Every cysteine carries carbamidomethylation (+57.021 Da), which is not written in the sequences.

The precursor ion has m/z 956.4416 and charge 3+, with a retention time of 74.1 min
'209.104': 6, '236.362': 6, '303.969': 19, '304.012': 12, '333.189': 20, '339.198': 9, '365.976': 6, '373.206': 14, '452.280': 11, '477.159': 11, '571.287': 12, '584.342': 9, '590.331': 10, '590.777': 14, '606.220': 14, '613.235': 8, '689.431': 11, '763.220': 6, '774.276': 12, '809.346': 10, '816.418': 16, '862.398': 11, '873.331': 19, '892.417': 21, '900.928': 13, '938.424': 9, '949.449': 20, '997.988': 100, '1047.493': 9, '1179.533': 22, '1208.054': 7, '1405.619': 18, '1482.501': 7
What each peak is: 339.20 internal-LQP; 571.29 y5; 774.28 b7; 862.40 y8; 873.33 b8; 892.42 y17-NH3++; 900.93 y17++; 949.45 y18++; 997.99 y19++; 1047.49 y20++; 1179.53 y11; 1405.62 y13
Leading candidate: GGM(ox)DYAYVPPPGLQPEPGYGYAPNQGR [0.60]
Measured neutral mass: 2866.303 Da

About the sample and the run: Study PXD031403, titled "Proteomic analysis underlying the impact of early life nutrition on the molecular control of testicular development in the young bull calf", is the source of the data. Sample species: Bos taurus. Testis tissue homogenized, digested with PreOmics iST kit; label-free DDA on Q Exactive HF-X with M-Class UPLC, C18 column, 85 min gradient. Sample conditions: material: testes parenchyma. The digestion used trypsin. Fragmentation by HCD.